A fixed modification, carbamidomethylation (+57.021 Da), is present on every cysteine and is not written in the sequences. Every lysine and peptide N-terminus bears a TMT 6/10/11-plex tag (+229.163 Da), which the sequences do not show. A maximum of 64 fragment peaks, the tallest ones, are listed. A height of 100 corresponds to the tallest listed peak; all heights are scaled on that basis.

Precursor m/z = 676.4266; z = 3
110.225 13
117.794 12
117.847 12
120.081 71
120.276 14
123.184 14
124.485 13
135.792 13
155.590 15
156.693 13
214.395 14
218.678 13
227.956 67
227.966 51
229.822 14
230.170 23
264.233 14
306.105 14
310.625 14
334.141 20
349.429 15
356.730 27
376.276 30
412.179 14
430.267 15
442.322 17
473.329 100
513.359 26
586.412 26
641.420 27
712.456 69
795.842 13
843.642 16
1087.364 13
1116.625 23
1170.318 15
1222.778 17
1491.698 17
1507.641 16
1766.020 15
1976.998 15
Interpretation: LAVQAFADALLVIPK [98%]
Modified residues: only the fixed ones
Calculated mass: 2026.2596 Da
Precursor error: -0.8 ppm
Intensity explained: 43%
Order taken from the database: L1-V3, F6-A9, L10-V12
Explained peaks: imm. F = 120.081, intact tag = 230.170, FAD internal = 334.141, y1 = 376.276, y2 = 473.329, b3 = 513.359, y3 = 586.412, b4 = 641.420, b5 = 712.456, b9 = 1116.625

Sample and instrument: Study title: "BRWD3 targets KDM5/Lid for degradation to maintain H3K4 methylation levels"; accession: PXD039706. The biological material was derived from Drosophila melanogaster. Sample conditions: material: embryos; time: 18-24 h after egg laying; extract: anti-HA immunoprecipitation; mixed conditions: BRWD3-HA IP and Oregon-R control IP, 3 replicates each. The protease here was trypsin. Spectra were acquired by HCD fragmentation; the instrument was Orbitrap Fusion.